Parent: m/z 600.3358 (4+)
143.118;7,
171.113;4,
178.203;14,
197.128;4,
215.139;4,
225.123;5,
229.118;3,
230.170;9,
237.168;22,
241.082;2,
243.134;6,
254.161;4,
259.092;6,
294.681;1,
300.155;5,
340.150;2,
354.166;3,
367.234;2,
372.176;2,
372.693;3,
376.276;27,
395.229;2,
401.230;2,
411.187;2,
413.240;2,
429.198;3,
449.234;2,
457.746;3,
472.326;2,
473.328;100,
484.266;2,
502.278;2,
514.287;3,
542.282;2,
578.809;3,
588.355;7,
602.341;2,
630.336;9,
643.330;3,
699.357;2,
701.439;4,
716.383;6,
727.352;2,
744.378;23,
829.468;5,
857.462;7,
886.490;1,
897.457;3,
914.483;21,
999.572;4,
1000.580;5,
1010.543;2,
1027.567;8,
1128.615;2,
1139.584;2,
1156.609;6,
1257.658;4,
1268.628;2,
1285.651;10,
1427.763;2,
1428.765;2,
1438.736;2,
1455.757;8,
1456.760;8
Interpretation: RPFTQNLGLEELGIELDPK[+229.1629]
Probability: 0.99
Chemical formula: C105[13C]4H177N26[15N]O33
Theoretical neutral mass: 2397.3107 Da
Error: +1.4 ppm
Bond coverage: 16 of 18
Taxon: Mus musculus
Peaks accounted for:
143.118;7 "internal LG-CO",
171.113;4 "internal LG",
178.203;14 "unassigned",
197.128;4 "unassigned",
215.139;4 "internal LE-CO",
225.123;5 "internal LE-H2O",
229.118;3 "internal LD",
230.170;9 "tag ion",
237.168;22 "y2++",
241.082;2 "internal EE-H2O",
243.134;6 "internal LE",
254.161;4 "b2",
259.092;6 "internal EE",
294.681;1 "y3++",
300.155;5 "internal GLE",
340.150;2 "unassigned",
354.166;3 "internal LEE-H2O",
367.234;2 "unassigned",
372.176;2 "internal LEE",
372.693;3 "b6++",
376.276;27 "y1",
395.229;2 "unassigned",
401.230;2 "b3",
411.187;2 "unassigned",
413.240;2 "internal LGLE",
429.198;3 "internal GLEE",
449.234;2 "b8-NH3++",
457.746;3 "b8++",
472.326;2 "unassigned",
473.328;100 "y2",
484.266;2 "b4-H2O",
502.278;2 "b4",
514.287;3 "b9++",
542.282;2 "unassigned",
578.809;3 "b10++",
588.355;7 "y3",
602.341;2 "a5",
630.336;9 "b5",
643.330;3 "b11++",
699.357;2 "unassigned",
701.439;4 "y4",
716.383;6 "a6",
727.352;2 "b6-NH3",
744.378;23 "b6",
829.468;5 "a7",
857.462;7 "b7",
886.490;1 "a8",
897.457;3 "b8-NH3",
914.483;21 "b8",
999.572;4 "a9",
1000.580;5 "y7",
1010.543;2 "b9-NH3",
1027.567;8 "b9",
1128.615;2 "a10",
1139.584;2 "b10-NH3",
1156.609;6 "b10",
1257.658;4 "a11",
1268.628;2 "b11-NH3",
1285.651;10 "b11",
1427.763;2 "a13",
1428.765;2 "a13 isotope",
1438.736;2 "b13-NH3",
1455.757;8 "b13",
1456.760;8 "b13 isotope"

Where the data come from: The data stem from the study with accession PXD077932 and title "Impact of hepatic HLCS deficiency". Organism(s): Mus musculus. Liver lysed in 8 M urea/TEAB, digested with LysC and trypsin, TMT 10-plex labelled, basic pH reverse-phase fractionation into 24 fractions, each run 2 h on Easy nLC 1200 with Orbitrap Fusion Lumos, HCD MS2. Experimental condition: run type: fraction series; material: liver; genotype: Hlcs floxed; time: 24 h fasted; tmt mix: eGFP-injected control and iCre-injected Hlcs liver knockout; fraction: 1. Enzyme used for proteolysis: trypsin. Instrument and fragmentation method: Orbitrap Fusion Lumos, HCD.